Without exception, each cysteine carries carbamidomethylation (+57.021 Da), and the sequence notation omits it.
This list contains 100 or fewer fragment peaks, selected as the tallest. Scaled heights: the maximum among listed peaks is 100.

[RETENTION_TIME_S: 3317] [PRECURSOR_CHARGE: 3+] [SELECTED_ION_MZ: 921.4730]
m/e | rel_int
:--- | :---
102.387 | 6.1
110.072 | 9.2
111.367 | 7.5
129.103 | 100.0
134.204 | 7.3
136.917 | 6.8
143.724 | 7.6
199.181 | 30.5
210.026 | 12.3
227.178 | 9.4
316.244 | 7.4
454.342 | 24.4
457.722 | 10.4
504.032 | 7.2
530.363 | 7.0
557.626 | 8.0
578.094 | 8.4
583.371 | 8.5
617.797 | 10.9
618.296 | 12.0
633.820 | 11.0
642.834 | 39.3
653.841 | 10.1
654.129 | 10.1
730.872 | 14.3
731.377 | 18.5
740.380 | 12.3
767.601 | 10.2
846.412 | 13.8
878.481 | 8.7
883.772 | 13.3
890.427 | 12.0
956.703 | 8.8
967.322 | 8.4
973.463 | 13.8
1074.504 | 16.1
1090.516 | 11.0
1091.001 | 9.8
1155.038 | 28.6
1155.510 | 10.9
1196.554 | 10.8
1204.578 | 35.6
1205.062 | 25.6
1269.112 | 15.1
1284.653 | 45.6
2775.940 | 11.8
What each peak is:
mz,ion
110.072,Imm-H
199.181,a2
227.178,b2
454.342,b4
583.371,b5
633.820,y11-H2O++
642.834,y11++
653.841,b13++
730.872,b15-H2O++
731.377,b15-NH3++
883.772,y25+++
890.427,y16++
973.463,y8
1074.504,y9
1090.516,y21++
1155.038,y22++
1204.578,y23++
1284.653,y11
Peptide candidates:
* LLKVEGNSAAHGEATPLTQENNEALR	90%
Chemical formula: C116H192N36O42
Monoisotopic mass: 2761.3995 Da
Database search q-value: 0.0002
Precursor neutral mass: 2761.397 Da
Residues the ladder does not order: G6-A10, H11-E13, A14-T15, P16-L17, Q19-R26

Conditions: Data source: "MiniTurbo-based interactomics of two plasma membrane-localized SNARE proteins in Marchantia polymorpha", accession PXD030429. The sample material stems from Marchantia polymorpha. enzyme=trypsin. Acquired on Q Exactive with HCD.